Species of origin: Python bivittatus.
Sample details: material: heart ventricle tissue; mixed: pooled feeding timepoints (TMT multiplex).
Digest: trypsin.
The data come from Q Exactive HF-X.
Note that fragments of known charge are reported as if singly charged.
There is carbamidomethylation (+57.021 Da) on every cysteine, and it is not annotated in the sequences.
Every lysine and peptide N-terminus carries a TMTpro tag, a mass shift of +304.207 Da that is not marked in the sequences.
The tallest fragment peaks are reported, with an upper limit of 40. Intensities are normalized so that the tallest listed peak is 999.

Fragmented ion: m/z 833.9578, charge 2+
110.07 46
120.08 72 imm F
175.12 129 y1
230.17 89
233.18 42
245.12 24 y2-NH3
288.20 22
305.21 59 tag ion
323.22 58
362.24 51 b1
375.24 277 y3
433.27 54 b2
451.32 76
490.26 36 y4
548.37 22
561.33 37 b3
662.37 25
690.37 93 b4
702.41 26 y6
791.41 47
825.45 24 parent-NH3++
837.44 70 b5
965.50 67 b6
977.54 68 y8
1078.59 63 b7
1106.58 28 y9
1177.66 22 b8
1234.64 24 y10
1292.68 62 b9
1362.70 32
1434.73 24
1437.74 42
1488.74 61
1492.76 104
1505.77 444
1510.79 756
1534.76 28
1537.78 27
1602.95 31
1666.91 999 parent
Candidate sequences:
1. GAQEFQLVDLSR	99%
Molecular formula: C67[13C]7H120N18[15N]2O23; Mass error: -0.0 ppm; Bonds covered: 10 of 11; Protein: Basement membrane-specific heparan sulfate proteoglycan core protein (HSPG2, A0A9F5JAX4); Protein positions: 654-665; Organism: Python bivittatus; Precursor neutral mass: 1665.901 Da; Order not shown by the fragments: L10-S11